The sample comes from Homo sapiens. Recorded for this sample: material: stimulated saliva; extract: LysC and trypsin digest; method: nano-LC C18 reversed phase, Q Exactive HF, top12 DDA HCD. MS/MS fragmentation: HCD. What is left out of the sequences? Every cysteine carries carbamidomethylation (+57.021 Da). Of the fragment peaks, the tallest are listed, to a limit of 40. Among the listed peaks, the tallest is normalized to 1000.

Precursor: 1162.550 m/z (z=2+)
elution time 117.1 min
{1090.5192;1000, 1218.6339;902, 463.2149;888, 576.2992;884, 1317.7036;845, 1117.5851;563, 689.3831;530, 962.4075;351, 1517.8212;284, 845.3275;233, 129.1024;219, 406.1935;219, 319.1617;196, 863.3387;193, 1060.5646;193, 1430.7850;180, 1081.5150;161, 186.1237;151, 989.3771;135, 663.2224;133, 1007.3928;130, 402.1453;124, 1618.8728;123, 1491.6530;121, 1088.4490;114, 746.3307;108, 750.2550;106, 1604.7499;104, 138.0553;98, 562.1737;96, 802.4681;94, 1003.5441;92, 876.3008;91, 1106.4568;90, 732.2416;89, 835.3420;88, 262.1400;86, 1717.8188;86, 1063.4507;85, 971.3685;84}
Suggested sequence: GSPGSCCTSIVTGGSNIILGSGKD (almost certain, 99%)
Mods: only the fixed ones
Elemental formula: C93H158N28O37S2
Monoisotopic mass: 2323.0784 Da
Explained intensity: 81%
Backbone bonds with an ion: 16 of 23
From protein: Keratin, type II cytoskeletal 78 (KRT78, Q8N1N4)
Residues: 462-485
Taxon: Homo sapiens
Residues the ladder does not order: G1-S2, P3-C7, S15-N16, K23-D24
Interpreted peaks: 186.1237 = int. GK; 262.1400 = y2; 319.1617 = y3; 402.1453 = int. PGSC; 406.1935 = y4; 463.2149 = y5; 562.1737 = int. PGSCC; 576.2992 = y6; 663.2224 = int. PGSCCT; 689.3831 = y7; 802.4681 = y8; 876.3008 = b9-H2O; 989.3771 = b10-H2O; 1003.5441 = y10; 1007.3928 = b10; 1060.5646 = y11; 1081.5150 = y22-H2O 2+; 1088.4490 = b11-H2O; 1090.5192 = y22 2+; 1106.4568 = b11; 1117.5851 = y12; 1218.6339 = y13; 1317.7036 = y14; 1430.7850 = y15; 1517.8212 = y16; 1618.8728 = y17